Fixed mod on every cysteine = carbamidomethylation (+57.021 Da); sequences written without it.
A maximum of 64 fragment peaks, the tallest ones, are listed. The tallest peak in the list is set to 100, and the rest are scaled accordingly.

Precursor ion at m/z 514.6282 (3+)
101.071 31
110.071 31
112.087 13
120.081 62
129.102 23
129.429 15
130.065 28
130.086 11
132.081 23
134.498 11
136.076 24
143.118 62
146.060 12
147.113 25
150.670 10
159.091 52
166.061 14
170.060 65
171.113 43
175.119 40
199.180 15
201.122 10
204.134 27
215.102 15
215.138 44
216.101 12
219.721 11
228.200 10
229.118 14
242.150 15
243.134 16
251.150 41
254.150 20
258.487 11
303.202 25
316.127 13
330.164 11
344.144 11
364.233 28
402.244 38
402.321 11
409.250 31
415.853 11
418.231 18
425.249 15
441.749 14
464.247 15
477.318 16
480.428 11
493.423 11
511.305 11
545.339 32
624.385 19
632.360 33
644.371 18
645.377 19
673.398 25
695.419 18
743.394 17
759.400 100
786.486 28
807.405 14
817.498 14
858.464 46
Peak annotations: y1 at 147.113 | y2 at 204.134 | y3 at 303.202 | y4 at 418.231 | y6 at 632.360 | b2 at 251.150 | b3 at 364.233 | b4 at 477.318 | b5 at 624.385 | b6 at 695.419 | y1-H2O at 129.102 | y1-NH3 at 130.086 | y7-NH3 at 743.394 | internal TLD at 330.164 | internal HILF at 511.305 | Q immonium at 101.071 | H immonium at 110.071 | F immonium at 120.081
Possible identities: {"IHILFASQTLDVGK": "99%"}
Modified residues: none; Molecular formula: C71H116N18O20; Matched intensity: 29%; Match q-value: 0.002; Protein: ESX-3 secretion system protein EccC3 (eccC3, P9WNA9); Residues: 626-639; Protein's organism: Mycobacterium tuberculosis; Observed mass: 1540.863 Da; Order taken from the database: I1-H2, S7-Q8, T9-L10

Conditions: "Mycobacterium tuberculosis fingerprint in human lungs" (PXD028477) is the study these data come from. Species in the dataset: Homo sapiens and Mycobacterium tuberculosis H37Rv. Sample conditions: material: exhaled breath condensate; extract: total protein, trypsin digest. Peptides were produced with trypsin as the protease. The instrument was Q Exactive HF-X.